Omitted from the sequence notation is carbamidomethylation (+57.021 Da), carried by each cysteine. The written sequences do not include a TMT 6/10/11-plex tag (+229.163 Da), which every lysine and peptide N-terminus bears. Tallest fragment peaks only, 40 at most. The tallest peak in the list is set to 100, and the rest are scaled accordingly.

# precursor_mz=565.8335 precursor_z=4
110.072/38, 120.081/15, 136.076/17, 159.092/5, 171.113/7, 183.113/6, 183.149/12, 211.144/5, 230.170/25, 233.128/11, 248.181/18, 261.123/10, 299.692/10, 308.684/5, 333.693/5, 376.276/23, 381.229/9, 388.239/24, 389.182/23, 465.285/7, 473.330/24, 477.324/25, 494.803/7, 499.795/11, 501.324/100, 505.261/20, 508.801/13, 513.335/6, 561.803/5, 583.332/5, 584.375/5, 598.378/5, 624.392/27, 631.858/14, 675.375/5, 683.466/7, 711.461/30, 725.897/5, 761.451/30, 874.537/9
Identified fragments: 376.276 [y1 +K]; 477.324 [y2 +T]; 624.392 [y3 +F]; 761.451 [y4 +H]; 381.229 [y4++]; 874.537 [y5 +I]; 583.332 [y7++ +YQ]; 631.858 [y8++ +P]; 675.375 [y9++ +S]; 725.897 [y10++ +T]; 388.239 [b2 +TG]; 501.324 [b3 +I]; 598.378 [b4 +P]; 711.461 [b5 +I]; 473.330 [a3]; 683.466 [a5]; 171.113 [int GI]; 183.149 [int IP-CO]; 211.144 [int IP]; 233.128 [int PY-CO]; 261.123 [int PY]; 389.182 [int PYQ]; 110.072 [imm. H]; 120.081 [imm. F]; 136.076 [imm. Y]; 230.170 [whole tag]
Hits: {"TGIPIVTSPYQIHFTK": 0.99}
Modifications: only the fixed ones
Theoretical neutral mass: 2259.3033 Da
Error: +0.7 ppm
Backbone bonds with an ion: 13 of 15
Protein match: Complement C3 (C3, Q2UVX4)
Protein positions: 343-358
Organism: Bos taurus
Measured neutral mass: 2259.305 Da
Stretches of unproven order: T1-G2, Y10-Q11

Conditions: The sample material stems from Bos taurus. Conditions of this sample: material: serum. Digest: trypsin. Measured on Q Exactive.